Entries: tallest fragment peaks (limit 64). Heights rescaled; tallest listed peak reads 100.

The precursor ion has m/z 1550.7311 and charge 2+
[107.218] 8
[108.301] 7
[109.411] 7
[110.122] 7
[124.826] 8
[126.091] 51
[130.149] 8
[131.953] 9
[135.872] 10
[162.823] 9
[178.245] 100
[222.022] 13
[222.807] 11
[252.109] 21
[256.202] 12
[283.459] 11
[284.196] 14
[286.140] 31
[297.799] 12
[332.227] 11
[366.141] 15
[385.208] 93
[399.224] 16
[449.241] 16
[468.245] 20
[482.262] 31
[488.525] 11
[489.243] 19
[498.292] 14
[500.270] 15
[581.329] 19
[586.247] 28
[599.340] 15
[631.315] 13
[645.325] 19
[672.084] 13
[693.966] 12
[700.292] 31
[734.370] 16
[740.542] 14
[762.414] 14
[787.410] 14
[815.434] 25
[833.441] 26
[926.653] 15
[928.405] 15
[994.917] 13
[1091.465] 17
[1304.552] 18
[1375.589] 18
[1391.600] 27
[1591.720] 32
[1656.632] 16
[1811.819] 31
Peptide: [Acetyl]-VDKLTYALDEVGYSIAQTYEVNHTEEA
Assignment confidence: 25%
Next best: VDK[Acetyl]LTYALDEVGYSIAQTYEVNHTEEA (15%)
Observed mass: 3099.448 Da
Explained peaks, assuming the first: 286.140 (int. EVG) | 385.208 (b3) | 449.241 (int. LTYA) | 498.292 (b4) | 581.329 (b5-H2O) | 586.247 (y5) | 599.340 (b5) | 700.292 (y6) | 815.434 (b7-H2O) | 833.441 (b7) | 928.405 (y8) | 1091.465 (y9) | 1391.600 (y12) | 1591.720 (y14) | 1811.819 (y16)

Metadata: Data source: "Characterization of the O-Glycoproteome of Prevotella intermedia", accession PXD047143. The sample originates from Prevotella intermedia ATCC 25611 = DSM 20706. Recorded for this sample: strain: ATCC 25611. Protease used: trypsin. MS/MS acquired on Orbitrap Fusion Lumos.